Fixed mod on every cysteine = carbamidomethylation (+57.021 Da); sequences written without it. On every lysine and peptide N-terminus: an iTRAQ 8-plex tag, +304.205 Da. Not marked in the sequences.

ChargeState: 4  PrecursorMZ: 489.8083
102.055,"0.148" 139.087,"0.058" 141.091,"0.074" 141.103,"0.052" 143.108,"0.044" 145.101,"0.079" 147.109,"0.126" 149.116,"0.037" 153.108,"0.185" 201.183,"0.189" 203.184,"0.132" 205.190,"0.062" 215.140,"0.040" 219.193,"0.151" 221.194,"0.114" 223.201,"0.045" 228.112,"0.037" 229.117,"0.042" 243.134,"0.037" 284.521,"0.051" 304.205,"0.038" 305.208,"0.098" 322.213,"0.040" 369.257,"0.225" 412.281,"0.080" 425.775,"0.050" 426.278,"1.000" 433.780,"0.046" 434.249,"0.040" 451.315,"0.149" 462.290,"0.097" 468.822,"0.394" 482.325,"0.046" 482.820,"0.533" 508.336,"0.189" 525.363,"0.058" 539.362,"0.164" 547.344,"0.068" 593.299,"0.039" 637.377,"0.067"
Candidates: {"KNIILEEGK": 0.99}
Modified residues: only the fixed ones
Theoretical neutral mass: 1955.2183 Da
Precursor mass error: -7.3 ppm
Bonds covered: 7 of 8
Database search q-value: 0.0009
Precursor neutral mass: 1955.204 Da
Order not fixed by the main ion series: L5-E6
Matched peaks: 102.055 = imm E, 243.134 = LE internal, 305.208 = whole tag, 369.257 = b1^2, 426.278 = b2^2, 451.315 = y1, 482.820 = b3^2, 508.336 = y2, 539.362 = b4^2, 637.377 = y3

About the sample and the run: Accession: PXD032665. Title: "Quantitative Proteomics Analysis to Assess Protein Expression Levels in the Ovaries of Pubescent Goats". Biological source: Capra hircus. Experimental condition: strain: Anhui white goat; material: ovary; itraq mix: prepubertal and pubertal ovaries. The proteins underwent trypsin digestion. For these measurements the instrument was Q Exactive HF.